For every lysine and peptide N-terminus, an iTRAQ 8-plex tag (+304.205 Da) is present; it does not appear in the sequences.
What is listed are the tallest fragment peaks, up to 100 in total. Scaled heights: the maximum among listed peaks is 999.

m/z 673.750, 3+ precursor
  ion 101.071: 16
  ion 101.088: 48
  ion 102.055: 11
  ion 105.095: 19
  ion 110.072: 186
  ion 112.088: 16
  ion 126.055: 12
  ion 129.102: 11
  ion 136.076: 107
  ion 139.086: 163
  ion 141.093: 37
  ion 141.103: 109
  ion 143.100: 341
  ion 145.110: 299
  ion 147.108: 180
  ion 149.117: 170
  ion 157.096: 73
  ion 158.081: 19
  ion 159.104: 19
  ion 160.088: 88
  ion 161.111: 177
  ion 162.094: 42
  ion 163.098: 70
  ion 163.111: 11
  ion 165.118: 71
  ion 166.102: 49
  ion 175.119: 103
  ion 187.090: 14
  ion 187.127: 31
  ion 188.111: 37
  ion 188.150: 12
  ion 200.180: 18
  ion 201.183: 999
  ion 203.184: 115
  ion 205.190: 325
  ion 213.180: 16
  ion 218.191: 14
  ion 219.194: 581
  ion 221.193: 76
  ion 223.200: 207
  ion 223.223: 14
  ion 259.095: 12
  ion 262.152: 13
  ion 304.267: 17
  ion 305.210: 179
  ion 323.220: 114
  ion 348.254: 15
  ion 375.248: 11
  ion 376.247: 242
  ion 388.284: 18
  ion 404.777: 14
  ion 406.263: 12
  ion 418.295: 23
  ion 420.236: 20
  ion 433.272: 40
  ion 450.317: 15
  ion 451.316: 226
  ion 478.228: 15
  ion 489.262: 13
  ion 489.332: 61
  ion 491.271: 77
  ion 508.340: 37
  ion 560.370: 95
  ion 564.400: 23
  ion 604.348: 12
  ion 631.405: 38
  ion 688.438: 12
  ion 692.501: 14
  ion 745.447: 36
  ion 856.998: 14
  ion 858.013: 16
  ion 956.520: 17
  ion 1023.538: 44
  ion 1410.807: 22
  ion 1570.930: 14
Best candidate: ALAAGGYDLKK
Confidence: strong
Formula: C71[13C]21H155N22[15N]3O24; Cleavages seen: 7 of 10; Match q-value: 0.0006; Measured neutral mass: 2018.228 Da; Order taken from the database: Y7-D8, L9-K10
Ion assignments: 451.316 -> y(1); 376.247 -> b(1); 489.332 -> b(2); 560.370 -> b(3); 631.405 -> b(4); 745.447 -> b(6); 1023.538 -> b(8); 348.254 -> a(1); 136.076 -> immonium Y; 305.210 -> intact tag

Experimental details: Sample species: Acanthochromis polyacanthus. The sample: material: whole brain; time: juvenile, 5 weeks old; extract: protein, tryptic peptides, SCX fractionated; mixed channels: control and elevated CO2 (short-term, long-term, inter-generational) for sensitive and tolerant parental phenotypes. The digestion used trypsin. Note that the instrument was Q Exactive HF.